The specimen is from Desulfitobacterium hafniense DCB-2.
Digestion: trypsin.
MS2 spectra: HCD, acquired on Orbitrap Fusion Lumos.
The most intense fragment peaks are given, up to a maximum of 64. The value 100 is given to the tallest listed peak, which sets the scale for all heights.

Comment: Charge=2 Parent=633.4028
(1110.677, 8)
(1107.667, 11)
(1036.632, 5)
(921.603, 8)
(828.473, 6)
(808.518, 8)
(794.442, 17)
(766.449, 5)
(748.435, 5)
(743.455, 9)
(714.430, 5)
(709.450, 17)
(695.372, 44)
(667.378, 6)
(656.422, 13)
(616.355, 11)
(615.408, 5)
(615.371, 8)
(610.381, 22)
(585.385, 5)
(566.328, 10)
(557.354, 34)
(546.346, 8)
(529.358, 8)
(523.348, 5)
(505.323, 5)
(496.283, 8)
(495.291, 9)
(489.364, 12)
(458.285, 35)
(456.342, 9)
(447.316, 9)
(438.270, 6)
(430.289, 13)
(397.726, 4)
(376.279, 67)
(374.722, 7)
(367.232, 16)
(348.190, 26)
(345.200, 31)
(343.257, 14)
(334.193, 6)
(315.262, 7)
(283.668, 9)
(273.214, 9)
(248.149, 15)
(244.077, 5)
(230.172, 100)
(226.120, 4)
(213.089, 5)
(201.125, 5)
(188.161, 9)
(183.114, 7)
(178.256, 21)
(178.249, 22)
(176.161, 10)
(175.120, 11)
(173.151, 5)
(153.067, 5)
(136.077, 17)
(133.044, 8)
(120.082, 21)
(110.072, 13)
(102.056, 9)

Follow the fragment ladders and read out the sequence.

Precursor: m/z 633.4028; charge: 2+; neutral mass: 1264.791 Da.

y series, C-terminal residue first, counted from water plus a proton (19.018):
y1 376.279: +357.261 = K(+229.16)
y2 523.348: +147.069 = F
y3 610.381: +87.033 = S
y4 709.450: +99.069 = V
y5 808.518: +99.068 = V
y6 921.603: +113.085 = L/I
Last y -> MH+ (whole peptide): 344.20 = D with the terminal +229.16

Starting from a proton (1.007), the b series reads from the N-terminus:
b1 345.200: +344.193 = D with the terminal +229.16
b2 458.285: +113.085 = L/I
b3 557.354: +99.069 = V
b4 656.422: +99.068 = V
b5 743.455: +87.033 = S
Gap from the last b ion to MH+ - H2O: 504.33 = a mass that would fit F + K(+229.16)

Matched to [TMT6plex]-DLVVSFK[TMT6plex], 1264.780 Da calc. Telling L from I takes more than these masses.

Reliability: confident
Ion assignments:
- 120.08: Imm-F
- 230.17: whole tag
- 345.20: b1
- 376.28: y1
- 430.29: a2
- 458.29: b2
- 523.35: y2
- 529.36: a3
- 557.35: b3
- 610.38: y3
- 656.42: b4
- 709.45: y4
- 743.46: b5
- 808.52: y5
- 921.60: y6